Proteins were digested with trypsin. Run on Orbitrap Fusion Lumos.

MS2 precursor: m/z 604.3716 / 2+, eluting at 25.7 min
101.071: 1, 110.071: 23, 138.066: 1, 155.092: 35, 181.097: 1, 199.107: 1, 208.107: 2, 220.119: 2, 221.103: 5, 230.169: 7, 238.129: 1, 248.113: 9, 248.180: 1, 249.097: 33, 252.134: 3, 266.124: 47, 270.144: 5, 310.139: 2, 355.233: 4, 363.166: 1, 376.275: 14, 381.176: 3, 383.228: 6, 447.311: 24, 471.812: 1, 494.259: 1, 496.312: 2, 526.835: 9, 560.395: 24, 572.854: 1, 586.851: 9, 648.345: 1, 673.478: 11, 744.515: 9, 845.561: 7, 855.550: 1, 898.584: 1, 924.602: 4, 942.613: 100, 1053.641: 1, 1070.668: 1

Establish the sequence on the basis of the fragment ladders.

Since the precursor at m/z 604.3716 has charge 2+, its neutral mass is 1206.729 Da.

Take water plus a proton (19.018) as the start and read the y series from the C-terminus:
y1 376.275: +357.257 = K(+229.16)
y2 447.311: +71.036 = A
y3 560.395: +113.084 = L/I
y4 673.478: +113.083 = L/I
y5 744.515: +71.037 = A
y6 845.561: +101.046 = T
y7 942.613: +97.052 = P
y8 1070.668: +128.055 = Q
Subtract the last y ion from the whole peptide (MH+): 137.07 = H

b fragments, read from the N-terminus, starting with one proton (1.007):
b2 266.124: +265.117 = perhaps H + Q (order unknown)
b(n) 648.345: +382.221 = an open gap
Beyond the last b ion, up to the whole peptide (MH+, less water): 541.38 = an open gap

For the matched peptide, HQPTAIIAK(+229.16), the calculated mass is 1206.729 Da. Caveat: nothing in these steps tells L from I.

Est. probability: 0.99
What each peak is:
Imm-Q	101.071
Imm-H	110.071
internal PT-H2O	181.097
internal PT	199.107
tag ion	230.169
a2	238.129
b2-H2O	248.113
b2-NH3	249.097
internal PTA-H2O	252.134
b2	266.124
internal PTA	270.144
y1	376.275
internal PTAI	383.228
y2	447.311
y7(2+)	471.812
internal PTAII	496.312
y8-H2O(2+)	526.835
y3	560.395
b6	648.345
y4	673.478
y5	744.515
y6	845.561
y7-H2O	924.602
y7	942.613
y8-NH3	1053.641
y8	1070.668